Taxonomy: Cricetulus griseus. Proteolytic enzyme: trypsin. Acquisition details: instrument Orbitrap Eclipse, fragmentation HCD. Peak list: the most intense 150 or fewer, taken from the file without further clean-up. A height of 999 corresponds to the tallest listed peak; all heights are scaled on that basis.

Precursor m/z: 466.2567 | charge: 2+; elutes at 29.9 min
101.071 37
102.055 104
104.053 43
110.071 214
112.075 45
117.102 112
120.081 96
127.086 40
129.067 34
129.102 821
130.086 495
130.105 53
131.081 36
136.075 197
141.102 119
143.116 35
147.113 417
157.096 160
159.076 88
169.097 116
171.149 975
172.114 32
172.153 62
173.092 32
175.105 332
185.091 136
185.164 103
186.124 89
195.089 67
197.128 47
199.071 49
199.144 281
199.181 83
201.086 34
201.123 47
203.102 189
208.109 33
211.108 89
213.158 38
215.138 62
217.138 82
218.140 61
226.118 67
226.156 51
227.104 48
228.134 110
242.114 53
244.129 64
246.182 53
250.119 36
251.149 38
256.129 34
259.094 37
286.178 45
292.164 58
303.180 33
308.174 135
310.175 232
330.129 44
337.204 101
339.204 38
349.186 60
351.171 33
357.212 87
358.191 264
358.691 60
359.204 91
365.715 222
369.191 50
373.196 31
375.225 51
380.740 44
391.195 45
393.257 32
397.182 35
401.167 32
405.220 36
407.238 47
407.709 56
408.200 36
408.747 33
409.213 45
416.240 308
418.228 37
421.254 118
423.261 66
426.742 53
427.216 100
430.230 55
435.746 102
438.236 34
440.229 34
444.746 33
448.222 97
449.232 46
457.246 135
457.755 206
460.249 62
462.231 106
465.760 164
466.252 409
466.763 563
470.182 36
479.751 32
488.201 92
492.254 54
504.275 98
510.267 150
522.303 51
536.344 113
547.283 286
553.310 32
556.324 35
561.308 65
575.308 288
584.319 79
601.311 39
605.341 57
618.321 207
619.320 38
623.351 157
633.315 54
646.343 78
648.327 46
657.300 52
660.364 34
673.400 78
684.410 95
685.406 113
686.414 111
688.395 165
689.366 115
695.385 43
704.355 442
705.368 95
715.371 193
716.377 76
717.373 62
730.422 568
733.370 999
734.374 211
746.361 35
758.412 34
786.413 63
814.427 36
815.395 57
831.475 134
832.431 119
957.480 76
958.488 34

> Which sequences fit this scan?
VVSAAEEVK
Match confidence: high, 99%

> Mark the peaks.
147.113 y1, 246.182 y2, 375.225 y3, 504.275 y4, 575.308 y5, 646.343 y6, 733.370 y7, 832.431 y8, 199.144 b2, 286.178 b3, 357.212 b4, 129.102 y1-H2O, 130.086 y1-NH3, 358.191 y3-NH3, 244.129 y4-NH3^2, 715.371 y7-H2O, 814.427 y8-H2O, 339.204 b4-H2O, 171.149 a2, 457.246 precursor-H2O^2, 457.755 precursor-NH3^2, 330.129 internal AEE, 401.167 internal AAEE, 102.055 immonium E, 130.105 y1-H2O+i, 172.153 a2+i, 716.377 y7-H2O+i, 734.374 y7+i

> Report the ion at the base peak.
Ion: y7. m/z: 733.370. Corresponds to the last 7 residues (SAAEEVK), charge 1+.